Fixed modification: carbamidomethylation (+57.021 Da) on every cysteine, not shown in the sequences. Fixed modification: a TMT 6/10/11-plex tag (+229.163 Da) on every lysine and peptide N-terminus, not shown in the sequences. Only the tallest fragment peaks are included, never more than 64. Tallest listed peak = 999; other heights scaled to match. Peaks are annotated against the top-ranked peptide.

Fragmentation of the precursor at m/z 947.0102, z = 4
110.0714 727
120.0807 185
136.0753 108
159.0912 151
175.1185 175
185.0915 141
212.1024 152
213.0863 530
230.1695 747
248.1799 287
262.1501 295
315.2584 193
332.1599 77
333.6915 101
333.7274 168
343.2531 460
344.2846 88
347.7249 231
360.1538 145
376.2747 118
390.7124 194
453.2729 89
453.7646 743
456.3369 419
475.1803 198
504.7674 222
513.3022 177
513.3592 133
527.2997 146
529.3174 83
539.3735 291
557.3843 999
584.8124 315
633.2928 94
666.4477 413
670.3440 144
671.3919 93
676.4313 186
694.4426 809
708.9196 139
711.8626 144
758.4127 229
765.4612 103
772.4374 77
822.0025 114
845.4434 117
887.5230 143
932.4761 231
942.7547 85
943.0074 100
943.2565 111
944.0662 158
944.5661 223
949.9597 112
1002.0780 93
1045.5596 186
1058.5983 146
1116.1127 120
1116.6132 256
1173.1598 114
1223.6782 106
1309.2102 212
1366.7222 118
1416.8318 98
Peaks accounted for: 175.1185 -> y_1 +R, 262.1501 -> y_2 +S, 758.4127 -> y_7, 845.4434 -> y_8 +S, 932.4761 -> y_9 +S, 1045.5596 -> y_10 +L, 1366.7222 -> y_23(2+), 343.2531 -> b_1 +I, 456.3369 -> b_2 +I, 557.3843 -> b_3 +T, 694.4426 -> b_4 +H, 347.7249 -> b_4(2+), 453.7646 -> b_6(2+) +PN[Deamidated], 527.2997 -> b_7(2+) +F, 539.3735 -> b_3-H2O, 676.4313 -> b_4-H2O, 711.8626 -> b_11-NH3(2+), 315.2584 -> a_1, 666.4477 -> a_4, 942.7547 -> prec-NH3(4+), 185.0915 -> internal-SP, 213.0863 -> internal-PN[Deamidated], 360.1538 -> internal-PN[Deamidated]F, 110.0714 -> imm. H, 120.0807 -> imm. F, 230.1695 -> intact tag, 943.0074 -> prec-NH3(4+) 13C, 943.2565 -> prec-NH3(4+) 13C2
Rank 1: IITHPN[Deamidated]FNGNTLDNDIM[Oxidation]LIKLSSPATLNSR - 0.55 / IITHPNFNGNTLDNDIM[Oxidation]LIKLSSPATLNSR with an M+1 precursor - 0.10 / IITHPNFN[Deamidated]GNTLDNDIM[Oxidation]LIKLSSPATLNSR - 0.10 / IITHPNFNGNTLDN[Deamidated]DIM[Oxidation]LIKLSSPATLNSR - 0.05
Neutral mass: 3784.012 Da

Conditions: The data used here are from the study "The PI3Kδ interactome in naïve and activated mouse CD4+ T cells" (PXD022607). The sample was taken from Mus musculus. Recorded for this sample: material: CD4+ T cell blasts; extract: streptavidin affinity purification; mixed: p110δ-AviTag vs control pull-down, unstimulated vs TCR-stimulated. The digest was prepared with trypsin. Fragmentation was carried out by HCD, with Q Exactive Plus as the instrument.